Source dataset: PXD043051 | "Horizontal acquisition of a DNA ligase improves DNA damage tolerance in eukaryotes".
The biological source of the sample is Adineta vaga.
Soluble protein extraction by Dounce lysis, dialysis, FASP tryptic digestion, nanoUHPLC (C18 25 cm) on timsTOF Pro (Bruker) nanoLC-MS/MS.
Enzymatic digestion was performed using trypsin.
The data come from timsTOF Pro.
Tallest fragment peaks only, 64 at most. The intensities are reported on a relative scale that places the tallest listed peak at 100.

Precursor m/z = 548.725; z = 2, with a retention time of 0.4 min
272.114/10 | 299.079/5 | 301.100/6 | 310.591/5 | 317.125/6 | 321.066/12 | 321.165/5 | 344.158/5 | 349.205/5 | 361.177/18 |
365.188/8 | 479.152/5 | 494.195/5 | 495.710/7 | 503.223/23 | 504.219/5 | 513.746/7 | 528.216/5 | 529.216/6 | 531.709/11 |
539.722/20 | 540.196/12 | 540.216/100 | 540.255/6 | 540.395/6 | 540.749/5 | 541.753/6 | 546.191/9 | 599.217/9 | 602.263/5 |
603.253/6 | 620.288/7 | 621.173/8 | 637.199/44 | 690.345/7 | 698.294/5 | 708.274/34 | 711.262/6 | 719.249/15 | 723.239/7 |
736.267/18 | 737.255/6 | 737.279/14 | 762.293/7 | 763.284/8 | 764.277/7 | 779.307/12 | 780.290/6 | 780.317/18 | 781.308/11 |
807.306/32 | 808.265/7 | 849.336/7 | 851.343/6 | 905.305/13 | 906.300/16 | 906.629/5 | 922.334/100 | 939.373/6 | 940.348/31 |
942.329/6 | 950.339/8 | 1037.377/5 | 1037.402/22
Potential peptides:
1. RC[+57.0215]C[+57.0215]C[+57.0215]VADR (99%)
Modified residues: carbamidomethylation on C2, carbamidomethylation on C3 and carbamidomethylation on C4
Chemical formula: C39H69N17O14S3
Explained intensity: 59%
Peak identities: b4-NH3++ at 310.59 | y3-NH3 at 344.16 | y3 at 361.18 | precursor-H2O++ at 539.72 | precursor-NH3++ at 540.22 | y5-H2O at 602.26 | y5-NH3 at 603.25 | y5 at 620.29 | b4 at 637.20 | a5 at 708.27 | b5-NH3 at 719.25 | b5 at 736.27 | y6-H2O at 762.29 | y6-NH3 at 763.28 | a6 at 779.31 | y6 at 780.32 | b6 at 807.31 | b7-NH3 at 905.31 | b7 at 922.33 | y7 at 940.35